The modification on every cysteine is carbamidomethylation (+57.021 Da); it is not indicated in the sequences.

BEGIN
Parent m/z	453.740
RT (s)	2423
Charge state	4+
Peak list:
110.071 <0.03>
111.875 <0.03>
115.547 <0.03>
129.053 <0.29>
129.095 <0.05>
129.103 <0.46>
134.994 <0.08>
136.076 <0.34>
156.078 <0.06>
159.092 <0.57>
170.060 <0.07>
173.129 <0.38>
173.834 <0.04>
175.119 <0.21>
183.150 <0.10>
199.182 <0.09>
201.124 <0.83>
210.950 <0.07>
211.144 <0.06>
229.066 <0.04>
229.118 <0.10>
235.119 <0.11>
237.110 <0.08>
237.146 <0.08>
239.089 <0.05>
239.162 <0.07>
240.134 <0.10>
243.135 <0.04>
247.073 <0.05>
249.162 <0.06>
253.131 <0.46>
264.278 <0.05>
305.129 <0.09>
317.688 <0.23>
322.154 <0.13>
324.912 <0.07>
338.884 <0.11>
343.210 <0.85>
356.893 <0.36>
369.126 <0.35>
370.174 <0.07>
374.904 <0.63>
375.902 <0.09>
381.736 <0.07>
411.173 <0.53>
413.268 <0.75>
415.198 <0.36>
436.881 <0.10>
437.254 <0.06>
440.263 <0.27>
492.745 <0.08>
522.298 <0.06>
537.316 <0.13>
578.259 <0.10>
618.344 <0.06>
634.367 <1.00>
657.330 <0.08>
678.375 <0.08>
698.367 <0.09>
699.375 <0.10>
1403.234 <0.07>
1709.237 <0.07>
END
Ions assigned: 175.12 y1; 343.21 y3; 440.26 y4; 537.32 y5; 634.37 y6; 317.69 y6(2+); 381.74 y7(2+); 699.38 y12(2+); 229.12 b2; 415.20 b3; 578.26 b4; 437.25 y8-H2O(2+); 201.12 a2; 243.14 internal-LE; 136.08 imm. Y; 159.09 imm. W
Candidate sequences:
  DLWYLETEKPPPPAR | 99%
Calculated mass: 1810.9254 Da
Cleavages seen: 9 of 14
Source protein: Host cell factor 1 (HCFC1, P51610)
Protein positions: 355-369
Species: Homo sapiens
Precursor neutral mass: 1810.931 Da

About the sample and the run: Source organism: Homo sapiens. For digestion, trypsin was used. The fragmentation method was HCD.